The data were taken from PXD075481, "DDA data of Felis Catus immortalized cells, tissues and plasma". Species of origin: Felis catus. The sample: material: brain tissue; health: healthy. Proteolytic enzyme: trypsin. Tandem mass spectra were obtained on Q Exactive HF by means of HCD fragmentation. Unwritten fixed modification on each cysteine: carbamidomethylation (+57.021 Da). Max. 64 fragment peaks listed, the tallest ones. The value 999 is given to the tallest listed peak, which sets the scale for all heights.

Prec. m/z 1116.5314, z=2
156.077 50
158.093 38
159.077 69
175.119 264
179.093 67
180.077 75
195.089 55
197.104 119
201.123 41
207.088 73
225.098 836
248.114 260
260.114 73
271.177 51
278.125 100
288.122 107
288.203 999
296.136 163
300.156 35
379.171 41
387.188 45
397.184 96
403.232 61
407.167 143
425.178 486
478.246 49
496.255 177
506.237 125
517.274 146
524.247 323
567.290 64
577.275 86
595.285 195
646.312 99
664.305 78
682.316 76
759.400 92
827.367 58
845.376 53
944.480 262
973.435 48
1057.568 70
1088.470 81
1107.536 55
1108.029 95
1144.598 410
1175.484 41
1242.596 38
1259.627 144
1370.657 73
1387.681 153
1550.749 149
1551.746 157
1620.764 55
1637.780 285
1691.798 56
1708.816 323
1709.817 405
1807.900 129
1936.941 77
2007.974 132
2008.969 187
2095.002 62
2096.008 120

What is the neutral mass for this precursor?
From (m/z − 1.00728) × 2 we get 2231.048 Da.

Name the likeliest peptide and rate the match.
HSAEVASYQDSIGQLENDLR - 0.99

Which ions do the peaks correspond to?
y1-17 (158.093), int. SA (159.077), y1 (175.119), a2 (197.104), int. SI (201.123), b2-18 (207.088), b2 (225.098), y2-17 (271.177), b3-18 (278.125), int. SAE (288.122), y2 (288.203), b3 (296.136), int. AEV (300.156), int. SAEV (387.188), a4 (397.184), y3 (403.232), b4-18 (407.167), b4 (425.178), a5 (496.255), b5-18 (506.237), y4 (517.274), b5 (524.247), a6 (567.290), b6-18 (577.275), b6 (595.285), y5 (646.312), b7-18 (664.305), b7 (682.316), y6 (759.400), b8-18 (827.367), b8 (845.376), y8 (944.480), b9 (973.435), y9 (1057.568), b10 (1088.470), parent-18(2+) (1107.536), parent-17(2+) (1108.029), y10 (1144.598), y11-17 (1242.596), y11 (1259.627), y12-17 (1370.657), y12 (1387.681), y13 (1550.749), y13 13C (1551.746), y14-17 (1620.764), y14 (1637.780), y15-17 (1691.798), y15 (1708.816), y15 13C (1709.817), y16 (1807.900), y17 (1936.941), y18 (2007.974), y18 13C (2008.969), y19 (2095.002), y19 13C (2096.008)